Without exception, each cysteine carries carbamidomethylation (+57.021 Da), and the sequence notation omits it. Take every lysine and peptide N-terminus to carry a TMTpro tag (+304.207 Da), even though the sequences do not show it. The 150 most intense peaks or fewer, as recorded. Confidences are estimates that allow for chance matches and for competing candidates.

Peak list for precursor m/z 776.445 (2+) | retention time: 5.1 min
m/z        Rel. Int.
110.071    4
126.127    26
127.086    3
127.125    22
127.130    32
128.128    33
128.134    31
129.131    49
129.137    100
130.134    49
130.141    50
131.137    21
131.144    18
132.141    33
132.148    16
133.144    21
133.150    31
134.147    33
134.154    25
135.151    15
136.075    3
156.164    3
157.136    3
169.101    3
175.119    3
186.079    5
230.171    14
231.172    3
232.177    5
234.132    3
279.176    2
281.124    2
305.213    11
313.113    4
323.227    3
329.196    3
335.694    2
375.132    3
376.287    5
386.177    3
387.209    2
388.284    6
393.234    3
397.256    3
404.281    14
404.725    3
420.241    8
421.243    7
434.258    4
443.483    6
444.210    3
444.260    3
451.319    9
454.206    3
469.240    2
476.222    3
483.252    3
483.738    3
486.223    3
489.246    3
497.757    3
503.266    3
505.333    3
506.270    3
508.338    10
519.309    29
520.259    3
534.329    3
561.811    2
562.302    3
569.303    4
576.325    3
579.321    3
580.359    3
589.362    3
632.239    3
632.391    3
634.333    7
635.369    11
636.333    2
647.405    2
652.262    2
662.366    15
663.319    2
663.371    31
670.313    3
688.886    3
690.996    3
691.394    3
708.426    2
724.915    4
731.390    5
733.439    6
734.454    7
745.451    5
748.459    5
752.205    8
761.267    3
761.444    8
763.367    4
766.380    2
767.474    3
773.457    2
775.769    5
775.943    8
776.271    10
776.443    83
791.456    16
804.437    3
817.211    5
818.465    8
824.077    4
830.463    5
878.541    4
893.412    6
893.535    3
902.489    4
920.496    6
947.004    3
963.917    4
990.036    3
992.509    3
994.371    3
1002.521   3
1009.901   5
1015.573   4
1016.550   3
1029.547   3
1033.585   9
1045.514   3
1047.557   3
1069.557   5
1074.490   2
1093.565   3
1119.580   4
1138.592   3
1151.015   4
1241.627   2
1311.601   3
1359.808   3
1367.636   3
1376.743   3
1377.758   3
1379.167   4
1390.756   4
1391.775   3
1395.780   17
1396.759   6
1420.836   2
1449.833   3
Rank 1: VDIEGPEGK
ID confidence: 99%
Share of listed intensity explained: 63%; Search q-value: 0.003; Protein match: Neuroblast differentiation-associated protein AHNAK (AHNAK, Q09666); Observed mass: 1550.875 Da
Assignments: 129.137 tag reporter, 776.443 precursor^2, 130.141 tag reporter, 130.134 tag reporter, 129.131 tag reporter, 128.128 tag reporter, 132.141 tag reporter, 134.147 tag reporter, 127.130 tag reporter, 133.150 tag reporter, 128.134 tag reporter, 519.309 b2, 126.127 tag reporter, 134.154 tag reporter, 127.125 tag reporter, 133.144 tag reporter, 131.137 tag reporter, 131.144 tag reporter, 791.456 y5, 132.148 tag reporter, 135.151 tag reporter, 404.281 b1, 305.213 whole tag, 508.338 y2, 451.319 y1, 1033.585 y7, 761.444 b4, 818.465 b5, 920.496 y6, 733.439 a4, 376.287 a1, 902.489 y6-H2O, 1015.573 y7-H2O, 1016.550 y7-NH3, 632.391 b3, 773.457 y5-H2O

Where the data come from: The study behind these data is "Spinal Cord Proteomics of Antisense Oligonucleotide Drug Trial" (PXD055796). organism=Homo sapiens. Digest: trypsin. Instrument and fragmentation method: Orbitrap Astral, HCD.